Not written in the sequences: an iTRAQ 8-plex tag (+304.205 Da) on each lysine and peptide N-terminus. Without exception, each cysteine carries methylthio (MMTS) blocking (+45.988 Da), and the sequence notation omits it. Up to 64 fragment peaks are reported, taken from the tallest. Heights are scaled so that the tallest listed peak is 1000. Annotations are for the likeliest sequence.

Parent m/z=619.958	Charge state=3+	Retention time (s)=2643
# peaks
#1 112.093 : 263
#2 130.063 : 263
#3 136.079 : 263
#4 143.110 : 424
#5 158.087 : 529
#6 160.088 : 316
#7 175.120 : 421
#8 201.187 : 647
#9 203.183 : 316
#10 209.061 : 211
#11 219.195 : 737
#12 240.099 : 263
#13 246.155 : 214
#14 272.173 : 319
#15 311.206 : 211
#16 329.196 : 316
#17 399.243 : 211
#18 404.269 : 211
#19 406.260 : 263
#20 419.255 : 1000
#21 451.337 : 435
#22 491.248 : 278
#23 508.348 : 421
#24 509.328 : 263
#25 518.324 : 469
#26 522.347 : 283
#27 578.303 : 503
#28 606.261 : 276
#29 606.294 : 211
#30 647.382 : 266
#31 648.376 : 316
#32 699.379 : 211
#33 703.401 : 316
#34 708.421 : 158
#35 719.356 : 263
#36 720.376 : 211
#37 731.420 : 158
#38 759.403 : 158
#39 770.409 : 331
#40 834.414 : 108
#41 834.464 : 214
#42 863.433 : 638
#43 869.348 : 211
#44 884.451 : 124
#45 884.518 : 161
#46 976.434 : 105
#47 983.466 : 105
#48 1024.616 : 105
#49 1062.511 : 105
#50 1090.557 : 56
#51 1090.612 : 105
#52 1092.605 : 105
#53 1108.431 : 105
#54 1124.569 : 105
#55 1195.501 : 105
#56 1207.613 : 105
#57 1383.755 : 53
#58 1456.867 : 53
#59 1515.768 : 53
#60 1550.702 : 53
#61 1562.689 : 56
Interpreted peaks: 175.120: y1 +R, 246.155: y2 +A, 491.248: y4 +NM, 606.261: y5 +D, 719.356: y6 +L, 419.255: b1 +N, 518.324: b2 +V
First choice: NVETNQCLDNMAR [99%]
Modified residues: only the fixed ones; Elemental formula: C66[13C]7H124N23[15N]O26S3; Calculated monoisotopic mass: 1856.8486 Da; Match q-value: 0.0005; Protein match: Polypeptide N-acetylgalactosaminyltransferase 1 (GALNT1, Q10472); Taxon: Homo sapiens; Measured neutral mass: 1856.852 Da; Residues whose order the peaks leave open: E3-C7, N10-M11

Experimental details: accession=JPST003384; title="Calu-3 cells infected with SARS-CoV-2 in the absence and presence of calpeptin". Sampled organism(s): Homo sapiens. Recorded for this sample: strain: Calu-3; material: cells. Cleaved with trypsin. MS used: TripleTOF 5600.